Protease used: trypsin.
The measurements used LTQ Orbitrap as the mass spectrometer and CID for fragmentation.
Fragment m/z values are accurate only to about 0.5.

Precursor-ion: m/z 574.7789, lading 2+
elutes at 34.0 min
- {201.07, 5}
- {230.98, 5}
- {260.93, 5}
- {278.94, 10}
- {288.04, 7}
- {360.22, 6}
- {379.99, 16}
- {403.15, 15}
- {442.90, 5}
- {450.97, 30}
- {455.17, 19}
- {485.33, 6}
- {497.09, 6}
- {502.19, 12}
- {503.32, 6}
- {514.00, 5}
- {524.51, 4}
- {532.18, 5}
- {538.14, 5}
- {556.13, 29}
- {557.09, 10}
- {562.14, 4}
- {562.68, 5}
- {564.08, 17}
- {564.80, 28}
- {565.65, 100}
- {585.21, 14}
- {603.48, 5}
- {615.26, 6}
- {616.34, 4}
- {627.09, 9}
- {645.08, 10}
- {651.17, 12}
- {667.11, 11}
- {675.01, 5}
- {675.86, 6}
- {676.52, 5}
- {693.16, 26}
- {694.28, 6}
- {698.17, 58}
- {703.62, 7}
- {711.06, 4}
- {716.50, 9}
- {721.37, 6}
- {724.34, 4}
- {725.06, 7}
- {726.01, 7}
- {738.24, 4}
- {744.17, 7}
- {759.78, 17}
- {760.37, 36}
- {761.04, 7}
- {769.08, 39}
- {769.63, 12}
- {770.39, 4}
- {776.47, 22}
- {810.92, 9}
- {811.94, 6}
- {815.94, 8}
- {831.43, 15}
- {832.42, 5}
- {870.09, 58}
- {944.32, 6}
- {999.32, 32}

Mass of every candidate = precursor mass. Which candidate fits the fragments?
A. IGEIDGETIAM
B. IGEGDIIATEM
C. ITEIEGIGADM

IGEGDIIATEM, listed as B. b and y ion matches: 3 for A, 9 for B and 1 for C.

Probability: 0.99
Ion assignments:
565.65  prec-H2O++
698.17  b7+
999.32  b10+
450.97  y4+
564.08  y5+
379.99  y3+
585.21  b6+
278.94  y2+
260.93  y2-H2O+